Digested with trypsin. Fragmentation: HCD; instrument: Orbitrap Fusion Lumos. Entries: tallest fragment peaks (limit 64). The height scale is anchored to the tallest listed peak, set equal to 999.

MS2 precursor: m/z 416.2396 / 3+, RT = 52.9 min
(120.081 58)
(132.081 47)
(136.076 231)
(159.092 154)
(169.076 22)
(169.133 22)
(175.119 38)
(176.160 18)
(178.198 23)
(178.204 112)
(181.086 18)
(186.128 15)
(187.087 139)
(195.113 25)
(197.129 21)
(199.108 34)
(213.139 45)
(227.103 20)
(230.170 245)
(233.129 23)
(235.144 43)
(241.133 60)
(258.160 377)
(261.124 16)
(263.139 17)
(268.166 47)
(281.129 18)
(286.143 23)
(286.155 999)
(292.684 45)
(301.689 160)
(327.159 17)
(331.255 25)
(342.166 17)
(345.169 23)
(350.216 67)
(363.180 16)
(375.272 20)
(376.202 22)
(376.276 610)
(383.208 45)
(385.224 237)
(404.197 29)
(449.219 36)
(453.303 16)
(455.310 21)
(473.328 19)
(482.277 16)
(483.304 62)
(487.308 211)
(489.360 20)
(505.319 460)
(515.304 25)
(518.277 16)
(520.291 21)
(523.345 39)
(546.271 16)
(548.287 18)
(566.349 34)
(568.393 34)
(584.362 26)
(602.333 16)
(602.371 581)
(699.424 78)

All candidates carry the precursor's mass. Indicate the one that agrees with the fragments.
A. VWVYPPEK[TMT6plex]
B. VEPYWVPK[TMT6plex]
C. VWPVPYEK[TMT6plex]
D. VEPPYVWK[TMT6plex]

Option A. Matches among the b and y ions: 9 for A, 2 for B, 5 for C and 1 for D.

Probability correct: 0.99
Fragment annotation: 376.276 (y1), 505.319 (y2), 602.371 (y3), 301.689 (y3 2+), 699.424 (y4), 350.216 (y4 2+), 286.155 (b2), 385.224 (b3), 548.287 (b4), 487.308 (y2-H2O), 584.362 (y3-H2O), 292.684 (y3-H2O 2+), 258.160 (a2), 520.291 (a4), 195.113 (int PP), 199.108 (int PE-CO), 227.103 (int PE), 233.129 (int YP-CO), 235.144 (int VY-CO), 261.124 (int YP), 263.139 (int VY), 449.219 (int WVY), 546.271 (int WVYP), 136.076 (immonium Y), 159.092 (immonium W), 230.170 (intact tag)